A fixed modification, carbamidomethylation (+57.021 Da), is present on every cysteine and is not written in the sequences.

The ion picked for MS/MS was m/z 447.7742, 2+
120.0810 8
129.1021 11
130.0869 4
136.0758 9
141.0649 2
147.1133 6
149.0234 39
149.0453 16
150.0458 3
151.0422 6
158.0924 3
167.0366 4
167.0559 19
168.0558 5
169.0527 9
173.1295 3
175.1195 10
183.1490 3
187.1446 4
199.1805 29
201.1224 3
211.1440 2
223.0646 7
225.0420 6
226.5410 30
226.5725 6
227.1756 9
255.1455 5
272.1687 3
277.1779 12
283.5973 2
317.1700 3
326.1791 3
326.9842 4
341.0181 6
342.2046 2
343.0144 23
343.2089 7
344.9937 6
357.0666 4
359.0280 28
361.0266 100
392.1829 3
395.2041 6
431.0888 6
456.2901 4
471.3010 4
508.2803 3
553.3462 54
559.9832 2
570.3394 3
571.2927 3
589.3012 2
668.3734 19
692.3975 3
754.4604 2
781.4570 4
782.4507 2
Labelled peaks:
175.1195	y1 +R
272.1687	y2 +P
343.2089	y3 +A
456.2901	y4 +I
553.3462	y5 +P
277.1779	y5++
668.3734	y6 +D
781.4570	y7 +I
227.1756	b2 +II
342.2046	b3 +D
158.0924	y1-NH3
255.1455	y2-NH3
326.1791	y3-NH3
199.1805	a2
Peptide call: IIDPIAPR
Estimated confidence: 0.99
Lower-ranked matches: none
Chemical formula: C41H71N11O11
Monoisotopic mass: 893.5335 Da
Precursor mass error: +0.4 ppm
Order not fixed by the main ion series: none

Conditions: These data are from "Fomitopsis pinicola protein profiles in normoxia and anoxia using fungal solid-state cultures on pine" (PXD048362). The analysed material came from Fomitopsis pinicola. The protease used was trypsin. Instrument: Orbitrap Exploris 480.